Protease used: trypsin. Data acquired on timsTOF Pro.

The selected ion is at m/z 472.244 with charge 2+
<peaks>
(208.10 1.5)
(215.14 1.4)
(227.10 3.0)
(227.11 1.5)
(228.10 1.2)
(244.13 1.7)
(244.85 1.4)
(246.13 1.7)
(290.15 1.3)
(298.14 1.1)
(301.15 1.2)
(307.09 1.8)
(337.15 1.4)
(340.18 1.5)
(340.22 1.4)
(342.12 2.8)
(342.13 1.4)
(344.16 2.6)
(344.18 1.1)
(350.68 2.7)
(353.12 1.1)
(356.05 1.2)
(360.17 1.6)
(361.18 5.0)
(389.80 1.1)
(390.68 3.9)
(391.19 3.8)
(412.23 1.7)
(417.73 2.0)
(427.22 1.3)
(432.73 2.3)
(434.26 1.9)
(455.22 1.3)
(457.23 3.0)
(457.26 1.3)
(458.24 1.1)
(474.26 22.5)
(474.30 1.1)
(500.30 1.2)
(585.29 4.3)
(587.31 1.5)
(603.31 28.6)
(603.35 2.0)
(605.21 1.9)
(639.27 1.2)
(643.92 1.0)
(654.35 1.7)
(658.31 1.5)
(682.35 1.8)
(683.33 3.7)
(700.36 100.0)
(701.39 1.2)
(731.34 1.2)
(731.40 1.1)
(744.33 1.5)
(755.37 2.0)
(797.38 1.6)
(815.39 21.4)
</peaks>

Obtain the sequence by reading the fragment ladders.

Since the precursor at m/z 472.244 has charge 2+, its neutral mass is 942.473 Da.

Here is the y series, read from the C-terminus and starting from water plus a proton (19.018):
y2 290.15: +271.13 = possibly D + R (order not shown)
y3 361.18: +71.03 = A
y4 474.26: +113.08 = L/I
y5 603.31: +129.05 = E
y6 700.36: +97.05 = P
y7 815.39: +115.03 = D
What remains between the final y ion and the whole peptide (MH+)? 128.09 = K

Start at 1.007 (a proton) and follow the b series from the N-terminus:
b2 244.13: +243.12 = possibly D + K, or R + S (order not shown)
b(n) 654.35: +410.22 = a stretch that the mass alone does not identify
Gap from the last b ion to MH+ - H2O: 271.12 = possibly D + R (order not shown)

These singly charged ions give only part of the sequence: KDPELA[271.13 Da]. Mass does not tell L from I, so L stands for either.

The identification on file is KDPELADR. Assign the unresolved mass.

271.13 = DR (calculated 271.128)
The whole peptide comes to 942.477 Da, against 942.473 measured.

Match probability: 0.99
Peak labels: y(2) = 290.15 | y(3) = 361.18 | y(4) = 474.26 | y(5) = 603.31 | y(6) = 700.36 | y(6)(2+) = 350.68 | y(7) = 815.39 | b(2) = 244.13 | b(6) = 654.35 | y(3)-NH3 = 344.16 | y(4)-NH3 = 457.23 | y(5)-H2O = 585.29 | y(6)-H2O = 682.35 | y(6)-NH3 = 683.33 | y(7)-H2O = 797.38 | b(2)-NH3 = 227.10 | PEL internal = 340.18 | DPE internal = 342.13